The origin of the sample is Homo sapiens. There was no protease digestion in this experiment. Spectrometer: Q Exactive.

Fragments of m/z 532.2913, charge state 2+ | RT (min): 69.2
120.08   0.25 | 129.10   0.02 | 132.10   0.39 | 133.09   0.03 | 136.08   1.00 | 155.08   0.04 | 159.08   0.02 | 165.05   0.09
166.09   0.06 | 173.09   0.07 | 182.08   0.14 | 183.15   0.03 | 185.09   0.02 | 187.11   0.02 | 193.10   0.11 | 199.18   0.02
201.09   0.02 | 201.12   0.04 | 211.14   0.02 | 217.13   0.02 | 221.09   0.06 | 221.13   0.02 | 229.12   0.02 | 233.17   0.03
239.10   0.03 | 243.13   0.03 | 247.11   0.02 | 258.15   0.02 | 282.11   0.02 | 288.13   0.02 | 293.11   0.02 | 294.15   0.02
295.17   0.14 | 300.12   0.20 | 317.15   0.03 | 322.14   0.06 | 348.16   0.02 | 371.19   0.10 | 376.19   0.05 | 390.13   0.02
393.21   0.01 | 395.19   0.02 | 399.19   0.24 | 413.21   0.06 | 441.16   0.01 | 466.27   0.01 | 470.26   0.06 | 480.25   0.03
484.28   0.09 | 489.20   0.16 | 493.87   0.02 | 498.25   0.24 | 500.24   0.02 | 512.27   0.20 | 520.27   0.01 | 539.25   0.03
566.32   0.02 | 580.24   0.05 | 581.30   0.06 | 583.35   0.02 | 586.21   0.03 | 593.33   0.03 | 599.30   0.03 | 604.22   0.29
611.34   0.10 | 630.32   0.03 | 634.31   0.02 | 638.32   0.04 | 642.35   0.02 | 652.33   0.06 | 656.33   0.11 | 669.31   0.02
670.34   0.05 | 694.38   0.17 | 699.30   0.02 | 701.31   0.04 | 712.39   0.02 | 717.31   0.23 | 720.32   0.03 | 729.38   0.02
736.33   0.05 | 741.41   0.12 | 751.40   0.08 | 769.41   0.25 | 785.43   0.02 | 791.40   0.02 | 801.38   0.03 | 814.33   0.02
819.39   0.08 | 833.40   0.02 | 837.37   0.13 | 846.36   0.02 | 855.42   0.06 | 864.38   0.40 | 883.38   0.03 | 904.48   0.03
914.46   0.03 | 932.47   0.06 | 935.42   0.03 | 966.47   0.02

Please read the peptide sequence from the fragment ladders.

A neutral mass of 1062.568 Da follows from the precursor at m/z 532.2913 with charge 2+.

b series, reading in from the N-terminus, initial value a proton (1.007):
b2 211.14: +210.13 = perhaps L/I + P (order unknown)
b4 413.21: +202.07 = perhaps A + M, or C + V, or D + S (order unknown)
b5 512.27: +99.06 = V
b6 611.34: +99.07 = V
b7 712.39: +101.05 = T
b8 769.41: +57.02 = G
b9 932.47: +163.06 = Y
Remaining mass between the last b ion and MH+ - H2O: 113.09 = L/I

So far the sequence reads {210.13}{202.07}VVTGYL, with masses in place of the unread parts. Mass does not tell L from I, so L stands for either.

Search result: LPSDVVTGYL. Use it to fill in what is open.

- LP: calculated 210.137, observed 210.13
- SD: calculated 202.059, observed 202.07
The whole peptide comes to 1062.560 Da, against 1062.568 measured.

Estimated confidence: 0.99
Peak annotations: 132.10 -> y1; 295.17 -> y2; 211.14 -> b2; 413.21 -> b4; 512.27 -> b5; 611.34 -> b6; 712.39 -> b7; 769.41 -> b8; 932.47 -> b9; 395.19 -> b4-H2O; 593.33 -> b6-H2O; 694.38 -> b7-H2O; 751.40 -> b8-H2O; 914.46 -> b9-H2O; 183.15 -> a2; 484.28 -> a5; 741.41 -> a8; 904.48 -> a9; 258.15 -> internal-VTG; 282.11 -> internal-PSD-H2O; 300.12 -> internal-PSD; 322.14 -> internal-TGY; 399.19 -> internal-PSDV; 498.25 -> internal-PSDVV; 599.30 -> internal-PSDVVT; 136.08 -> imm Y